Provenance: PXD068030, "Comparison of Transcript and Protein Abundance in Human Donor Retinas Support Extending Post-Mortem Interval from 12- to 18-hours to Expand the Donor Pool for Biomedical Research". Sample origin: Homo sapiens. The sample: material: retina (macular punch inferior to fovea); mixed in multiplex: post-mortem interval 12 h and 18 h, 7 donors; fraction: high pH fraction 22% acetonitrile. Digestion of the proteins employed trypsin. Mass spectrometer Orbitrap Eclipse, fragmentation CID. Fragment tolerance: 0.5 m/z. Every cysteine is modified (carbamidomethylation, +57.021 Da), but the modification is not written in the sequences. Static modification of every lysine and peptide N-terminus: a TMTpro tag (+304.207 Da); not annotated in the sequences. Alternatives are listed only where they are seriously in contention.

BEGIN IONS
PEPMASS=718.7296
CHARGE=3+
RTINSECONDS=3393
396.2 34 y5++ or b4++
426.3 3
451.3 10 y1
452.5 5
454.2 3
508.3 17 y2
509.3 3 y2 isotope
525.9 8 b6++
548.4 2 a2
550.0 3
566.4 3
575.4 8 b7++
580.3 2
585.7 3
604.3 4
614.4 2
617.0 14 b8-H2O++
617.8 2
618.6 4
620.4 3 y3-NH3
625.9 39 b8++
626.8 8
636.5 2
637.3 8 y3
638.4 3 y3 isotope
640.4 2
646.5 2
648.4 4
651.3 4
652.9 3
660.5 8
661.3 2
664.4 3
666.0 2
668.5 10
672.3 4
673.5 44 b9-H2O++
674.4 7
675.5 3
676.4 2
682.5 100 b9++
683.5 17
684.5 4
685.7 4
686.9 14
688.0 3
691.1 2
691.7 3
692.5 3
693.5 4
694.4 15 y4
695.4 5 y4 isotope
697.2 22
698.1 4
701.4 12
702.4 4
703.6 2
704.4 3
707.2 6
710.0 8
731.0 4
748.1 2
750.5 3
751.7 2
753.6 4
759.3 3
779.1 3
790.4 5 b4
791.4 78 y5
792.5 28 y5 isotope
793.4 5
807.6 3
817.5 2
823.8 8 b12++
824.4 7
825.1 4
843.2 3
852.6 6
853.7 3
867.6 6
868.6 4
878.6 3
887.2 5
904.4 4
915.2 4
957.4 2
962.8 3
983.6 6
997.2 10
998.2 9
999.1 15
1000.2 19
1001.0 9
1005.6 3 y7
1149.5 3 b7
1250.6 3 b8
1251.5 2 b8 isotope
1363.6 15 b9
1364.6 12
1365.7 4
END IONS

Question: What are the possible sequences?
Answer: DRVDMEVTLPGEGK
Chance of being right: 0.99
Alternative assignments: n/a

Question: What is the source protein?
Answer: Protein argonaute-4 (AGO4, Q9HCK5), residues 101 to 114.

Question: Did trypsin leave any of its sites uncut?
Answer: 1, located after R2.

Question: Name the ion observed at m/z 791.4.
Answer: Ion: y5. m/z: 791.4. Corresponds to the last 5 residues (PGEGK), charge 1+.